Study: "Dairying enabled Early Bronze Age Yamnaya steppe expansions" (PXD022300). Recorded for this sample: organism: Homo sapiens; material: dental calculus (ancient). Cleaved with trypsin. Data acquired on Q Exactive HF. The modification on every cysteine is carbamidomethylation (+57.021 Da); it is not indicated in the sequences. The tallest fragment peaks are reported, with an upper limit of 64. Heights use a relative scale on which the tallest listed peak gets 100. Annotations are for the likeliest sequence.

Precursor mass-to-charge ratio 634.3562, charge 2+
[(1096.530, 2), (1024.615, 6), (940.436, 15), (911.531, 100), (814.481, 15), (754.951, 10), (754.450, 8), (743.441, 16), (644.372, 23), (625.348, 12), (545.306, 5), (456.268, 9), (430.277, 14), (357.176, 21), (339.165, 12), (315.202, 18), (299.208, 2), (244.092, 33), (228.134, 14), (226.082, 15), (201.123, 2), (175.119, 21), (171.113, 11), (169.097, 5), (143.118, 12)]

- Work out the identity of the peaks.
  m/z 175.119: y1
m/z 430.277: y4
m/z 545.306: y5
m/z 644.372: y6
m/z 743.441: y7
m/z 814.481: y8
m/z 911.531: y9
m/z 456.268: y9²⁺
m/z 1024.615: y10
m/z 244.092: b2
m/z 357.176: b3
m/z 226.082: b2-H2O
m/z 339.165: b3-H2O
m/z 625.348: prec-H2O²⁺
m/z 143.118: internal AV-CO
m/z 169.097: internal PA
m/z 171.113: internal AV

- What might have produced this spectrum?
  QDLPAVVDLAAR [99%]

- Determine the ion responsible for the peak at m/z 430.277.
  Identity of m/z 430.277: y4 - the last 4 residues (LAAR), charge 1+.

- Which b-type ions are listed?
  b2 and b3.

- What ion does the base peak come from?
  mz=911.531; ion=y9; description=the last 9 residues (PAVVDLAAR), charge 1+